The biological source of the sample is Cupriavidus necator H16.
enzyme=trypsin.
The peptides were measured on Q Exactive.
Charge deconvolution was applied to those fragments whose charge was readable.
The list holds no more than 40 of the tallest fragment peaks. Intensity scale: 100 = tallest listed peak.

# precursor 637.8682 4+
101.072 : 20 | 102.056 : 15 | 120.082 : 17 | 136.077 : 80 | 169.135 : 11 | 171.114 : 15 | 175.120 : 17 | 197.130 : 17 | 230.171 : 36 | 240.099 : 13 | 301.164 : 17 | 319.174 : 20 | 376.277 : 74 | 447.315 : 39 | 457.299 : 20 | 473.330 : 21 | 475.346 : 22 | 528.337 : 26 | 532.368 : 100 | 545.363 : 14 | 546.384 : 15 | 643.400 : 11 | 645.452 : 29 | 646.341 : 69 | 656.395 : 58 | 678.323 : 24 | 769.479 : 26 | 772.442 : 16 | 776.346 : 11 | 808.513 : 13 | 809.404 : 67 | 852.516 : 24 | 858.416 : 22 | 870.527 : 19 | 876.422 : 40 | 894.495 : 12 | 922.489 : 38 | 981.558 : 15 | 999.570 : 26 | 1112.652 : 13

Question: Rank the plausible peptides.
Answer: [TMT6plex]-LNAQLTELTEQQAAYIGVK[TMT6plex]
Confidence in the match: very strong

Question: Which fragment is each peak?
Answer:
532.368  y(3)
136.077  Imm-Y
376.277  y(1)
656.395  b(4)
230.171  tag ion
645.452  y(4)
999.570  b(7)
528.337  b(3)
769.479  b(5)
852.516  b(6)-H2O
475.346  y(2)
457.299  b(2)
101.072  Imm-Q
870.527  b(6)
171.114  int. IG
102.056  Imm-E
981.558  b(7)-H2O
1112.652  b(8)
808.513  y(5)

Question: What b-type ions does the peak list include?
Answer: b2, b3, b4, b5, b6, b7 and b8.

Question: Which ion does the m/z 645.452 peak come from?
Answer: The ion y(4) accounts for m/z 645.452: the last 4 residues (IGVK), charge 1+.

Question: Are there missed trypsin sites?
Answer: No, none.

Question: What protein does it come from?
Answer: Adenosylhomocysteinase (ahcY, Q0KF25), residues 442 to 460.